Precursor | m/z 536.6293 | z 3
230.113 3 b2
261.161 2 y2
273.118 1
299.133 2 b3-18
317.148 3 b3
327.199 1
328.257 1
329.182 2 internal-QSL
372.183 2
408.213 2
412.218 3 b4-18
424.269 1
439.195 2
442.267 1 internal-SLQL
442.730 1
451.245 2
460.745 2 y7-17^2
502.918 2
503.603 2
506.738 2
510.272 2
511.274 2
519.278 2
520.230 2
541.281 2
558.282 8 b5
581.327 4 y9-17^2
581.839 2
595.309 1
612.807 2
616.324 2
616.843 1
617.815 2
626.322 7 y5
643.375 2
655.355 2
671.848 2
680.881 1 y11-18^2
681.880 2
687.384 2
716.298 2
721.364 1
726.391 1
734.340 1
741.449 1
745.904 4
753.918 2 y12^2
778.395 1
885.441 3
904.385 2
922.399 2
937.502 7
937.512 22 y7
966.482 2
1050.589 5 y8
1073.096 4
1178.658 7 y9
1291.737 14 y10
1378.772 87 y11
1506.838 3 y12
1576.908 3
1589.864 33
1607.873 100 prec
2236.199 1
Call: TQSLQLPK(+86.04)DLHNK, 90%
Monoisotopic mass: 1606.8679 Da
Precursor error: -1.1 ppm
Intensity explained: 70%
Protein's organism: Mus musculus
Measured neutral mass: 1606.866 Da
Order not fixed by the main ion series: P7-K8, D9-H11, N12-K13

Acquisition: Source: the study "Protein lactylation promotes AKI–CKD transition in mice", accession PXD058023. The sample was taken from Mus musculus. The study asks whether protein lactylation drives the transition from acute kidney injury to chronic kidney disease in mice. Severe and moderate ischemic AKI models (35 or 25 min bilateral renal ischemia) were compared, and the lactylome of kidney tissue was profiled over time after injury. Sample details: material: kidney. Proteolysis was carried out with trypsin. Instrument = timsTOF Pro. Fragment peaks have been charge-reduced to 1+ wherever their charge could be determined.